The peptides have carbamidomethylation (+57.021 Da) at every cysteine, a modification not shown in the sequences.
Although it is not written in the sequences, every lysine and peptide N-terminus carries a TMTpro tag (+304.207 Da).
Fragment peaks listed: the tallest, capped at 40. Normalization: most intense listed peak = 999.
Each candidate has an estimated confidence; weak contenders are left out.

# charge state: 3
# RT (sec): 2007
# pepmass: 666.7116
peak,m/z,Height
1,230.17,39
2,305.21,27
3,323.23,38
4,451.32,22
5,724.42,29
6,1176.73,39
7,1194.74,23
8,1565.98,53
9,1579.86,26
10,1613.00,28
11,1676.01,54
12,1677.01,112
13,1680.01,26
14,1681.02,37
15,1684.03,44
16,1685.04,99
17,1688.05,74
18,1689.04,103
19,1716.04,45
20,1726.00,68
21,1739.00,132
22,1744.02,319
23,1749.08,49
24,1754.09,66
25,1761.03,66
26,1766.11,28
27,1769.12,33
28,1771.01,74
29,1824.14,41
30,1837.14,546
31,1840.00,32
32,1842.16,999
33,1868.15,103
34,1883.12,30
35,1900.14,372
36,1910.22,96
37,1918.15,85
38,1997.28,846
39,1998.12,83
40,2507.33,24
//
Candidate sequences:
  RKSVDEGS[Phospho]K 45%
  RKS[Phospho]VDEGSK 45%
Measured neutral mass: 1997.113 Da
Fragment ions, taking the likeliest candidate:
- 1998.12: precursor
- 1176.73: b5-H2O
- 305.21: intact tag
- 1194.74: b5
- 451.32: y1

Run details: The sample derives from Rattus norvegicus. Digestion enzyme: trypsin. Source instrument: Q Exactive HF.